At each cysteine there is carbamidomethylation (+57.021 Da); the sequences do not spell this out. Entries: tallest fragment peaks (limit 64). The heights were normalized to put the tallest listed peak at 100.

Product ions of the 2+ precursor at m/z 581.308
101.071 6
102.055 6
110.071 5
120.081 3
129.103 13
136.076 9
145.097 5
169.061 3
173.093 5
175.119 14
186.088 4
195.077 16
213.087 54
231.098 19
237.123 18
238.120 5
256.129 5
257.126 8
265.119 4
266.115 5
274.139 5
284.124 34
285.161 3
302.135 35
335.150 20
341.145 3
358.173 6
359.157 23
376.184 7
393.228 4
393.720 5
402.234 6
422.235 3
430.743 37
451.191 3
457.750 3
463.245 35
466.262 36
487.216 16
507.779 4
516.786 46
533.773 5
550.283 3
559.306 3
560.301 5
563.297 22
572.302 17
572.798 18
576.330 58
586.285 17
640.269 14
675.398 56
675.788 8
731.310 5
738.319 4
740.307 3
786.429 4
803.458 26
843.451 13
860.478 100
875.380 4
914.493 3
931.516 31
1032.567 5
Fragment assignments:
imm. Q	101.071
a1	102.055
internal-TA-CO	145.097
internal-TA	173.093
y1	175.119
internal-GQ	186.088
b2-H2O	213.087
b2	231.098
internal-AGQ	257.126
a3	274.139
b3-H2O	284.124
b3	302.135
y2	335.150
b4-H2O	341.145
internal-TAGQ	358.173
b4	359.157
y6-NH3^2	393.720
y6^2	402.234
y7^2	430.743
y8-NH3^2	457.750
y3	463.245
y8^2	466.262
b5	487.216
y9-H2O^2	507.779
y9^2	516.786
y4-NH3	559.306
parent-H2O^2	572.302
parent-NH3^2	572.798
y4	576.330
b6	586.285
y5	675.398
y6-NH3	786.429
y6	803.458
y7-NH3	843.451
y7	860.478
y8-NH3	914.493
y8	931.516
y9	1032.567
Match: (ac)-STAGQVIKCR
Chance of being right: 99%
PTMs: acetylation on the N-terminus; Chemical formula: C47H84N16O16S; Calculated monoisotopic mass: 1160.5972 Da; Share of listed intensity explained: 81%; Bonds covered: 9 of 9; Precursor neutral mass: 1160.601 Da

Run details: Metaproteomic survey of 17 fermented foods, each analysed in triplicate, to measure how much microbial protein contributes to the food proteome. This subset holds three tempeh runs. Conditions of this sample: material: tempeh; extract: SDS lysate, S-Trap tryptic peptides. The proteins were cleaved with trypsin. The instrument was Orbitrap Exploris 480, and the fragmentation method was HCD.